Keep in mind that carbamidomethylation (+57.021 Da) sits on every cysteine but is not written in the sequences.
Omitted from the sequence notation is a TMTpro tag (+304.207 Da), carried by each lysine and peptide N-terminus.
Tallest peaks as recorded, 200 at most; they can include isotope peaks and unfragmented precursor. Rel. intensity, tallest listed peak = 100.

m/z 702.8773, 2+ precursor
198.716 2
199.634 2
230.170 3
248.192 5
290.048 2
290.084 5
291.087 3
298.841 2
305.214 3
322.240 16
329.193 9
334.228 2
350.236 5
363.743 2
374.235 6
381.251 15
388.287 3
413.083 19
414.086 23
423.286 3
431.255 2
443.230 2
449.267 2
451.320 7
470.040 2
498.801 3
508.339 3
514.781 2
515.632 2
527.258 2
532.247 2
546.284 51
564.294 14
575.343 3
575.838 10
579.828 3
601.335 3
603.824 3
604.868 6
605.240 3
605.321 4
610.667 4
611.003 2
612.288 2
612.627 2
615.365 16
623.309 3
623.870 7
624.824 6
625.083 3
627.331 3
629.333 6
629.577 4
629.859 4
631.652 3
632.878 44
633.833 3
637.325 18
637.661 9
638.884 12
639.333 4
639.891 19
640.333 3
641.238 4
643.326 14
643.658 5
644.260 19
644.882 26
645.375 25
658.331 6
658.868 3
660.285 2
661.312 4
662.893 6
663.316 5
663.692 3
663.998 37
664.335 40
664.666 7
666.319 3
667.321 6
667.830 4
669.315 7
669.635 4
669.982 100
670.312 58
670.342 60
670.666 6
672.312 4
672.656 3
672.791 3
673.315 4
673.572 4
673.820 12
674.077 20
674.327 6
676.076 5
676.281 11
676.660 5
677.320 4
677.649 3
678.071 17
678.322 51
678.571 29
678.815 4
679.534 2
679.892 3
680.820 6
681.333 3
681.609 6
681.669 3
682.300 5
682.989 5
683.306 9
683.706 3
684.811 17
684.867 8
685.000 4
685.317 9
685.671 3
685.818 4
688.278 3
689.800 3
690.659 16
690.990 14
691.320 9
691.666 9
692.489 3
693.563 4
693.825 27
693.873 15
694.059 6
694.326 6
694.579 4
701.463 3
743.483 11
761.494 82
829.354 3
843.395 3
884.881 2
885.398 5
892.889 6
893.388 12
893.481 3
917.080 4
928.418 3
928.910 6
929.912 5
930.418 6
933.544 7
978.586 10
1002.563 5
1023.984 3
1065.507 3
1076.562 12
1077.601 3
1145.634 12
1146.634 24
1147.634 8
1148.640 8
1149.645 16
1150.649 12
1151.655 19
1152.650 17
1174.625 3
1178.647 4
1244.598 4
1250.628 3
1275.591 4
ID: S[+79.9663]GDKPGR
Estimated confidence: 0.90
Alternatives: none in contention
Elemental formula: C44[13C]14H100N13[15N]4O20P; Share of listed intensity explained: 15%; Bonds covered: 3 of 6; Protein: CREB-regulated transcription coactivator 3 (Crtc3, Q91X84); Protein's organism: Mus musculus; Neutral mass: 1403.740 Da; Order not fixed by the main ion series: G2-D3, P5-R7
What each peak is: intact tag (305.214), y3 (329.193), y4 2+ (381.251), b2-H3PO4 (431.255), b3-H3PO4 (546.284), b3 (644.260), precursor-H2O 2+ (693.873), y4-H2O (743.483), y4 (761.494), y6 (933.544), b4-H3PO4 (978.586), b4 (1076.562)

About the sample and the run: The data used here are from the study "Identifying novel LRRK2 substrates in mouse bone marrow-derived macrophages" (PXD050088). The biological material was derived from Mus musculus. Sample details: material: bone marrow-derived macrophages. The protein sample was treated with trypsin for digestion. Measured on Orbitrap Eclipse (CID).